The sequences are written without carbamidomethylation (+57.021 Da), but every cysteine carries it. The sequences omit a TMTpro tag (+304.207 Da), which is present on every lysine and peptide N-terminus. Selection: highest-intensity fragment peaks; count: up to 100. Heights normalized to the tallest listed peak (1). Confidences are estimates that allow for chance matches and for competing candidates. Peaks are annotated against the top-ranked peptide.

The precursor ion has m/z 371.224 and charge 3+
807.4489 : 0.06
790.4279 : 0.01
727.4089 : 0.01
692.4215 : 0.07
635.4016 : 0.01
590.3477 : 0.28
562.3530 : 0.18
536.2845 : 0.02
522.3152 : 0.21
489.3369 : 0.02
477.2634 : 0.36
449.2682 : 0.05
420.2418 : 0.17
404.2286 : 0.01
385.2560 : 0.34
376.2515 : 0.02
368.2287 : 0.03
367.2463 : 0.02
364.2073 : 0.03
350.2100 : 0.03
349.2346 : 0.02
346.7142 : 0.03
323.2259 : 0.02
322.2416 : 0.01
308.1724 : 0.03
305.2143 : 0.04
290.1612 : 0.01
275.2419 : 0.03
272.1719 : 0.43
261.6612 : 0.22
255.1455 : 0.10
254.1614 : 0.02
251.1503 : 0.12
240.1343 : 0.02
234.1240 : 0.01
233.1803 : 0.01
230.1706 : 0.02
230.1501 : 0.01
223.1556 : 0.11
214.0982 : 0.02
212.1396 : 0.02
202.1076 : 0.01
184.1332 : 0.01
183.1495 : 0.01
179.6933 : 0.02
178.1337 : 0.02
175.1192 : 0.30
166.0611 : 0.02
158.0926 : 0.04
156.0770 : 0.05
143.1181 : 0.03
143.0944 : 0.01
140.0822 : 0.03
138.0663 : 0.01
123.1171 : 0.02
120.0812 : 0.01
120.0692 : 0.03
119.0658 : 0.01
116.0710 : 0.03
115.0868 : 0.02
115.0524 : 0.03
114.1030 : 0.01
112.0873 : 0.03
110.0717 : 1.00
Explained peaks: 175.1192 [y1]; 272.1719 [y2]; 385.2560 [y3]; 522.3152 [y4]; 261.6612 [y4^2]; 635.4016 [y5]; 692.4215 [y6]; 346.7142 [y6^2]; 420.2418 [b1]; 477.2634 [b2]; 590.3477 [b3]; 727.4089 [b4]; 364.2073 [b4^2]; 158.0926 [y1-NH3]; 254.1614 [y2-H2O]; 255.1455 [y2-NH3]; 367.2463 [y3-H2O]; 368.2287 [y3-NH3]; 449.2682 [a2]; 562.3530 [a3]; 223.1556 [int. LH-CO]; 251.1503 [int. LH]; 308.1724 [int. GLH]; 110.0717 [imm H]; 112.0873 [imm R-NH3]; 305.2143 [tag ion]
Top candidate: N(deam)GLHLPR
Probability: 0.99
PTMs: deamidation on N1 | Chemical formula: C43[13C]7H83N13[15N]2O13 | Explained intensity: 85% | Bonds covered: 6 of 6 | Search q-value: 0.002 | Protein: Thimet oligopeptidase (THOP1, P52888) | Order not shown by the fragments: none

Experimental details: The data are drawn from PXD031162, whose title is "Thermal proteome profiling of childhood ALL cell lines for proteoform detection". Sample source (organism): Homo sapiens. The sample: material: cells; health: childhood B cell precursor acute lymphoblastic leukemia; extract: soluble protein after heat treatment; fraction: 55. Digested with trypsin. MS instrument: Q Exactive HF | fragmentation: HCD.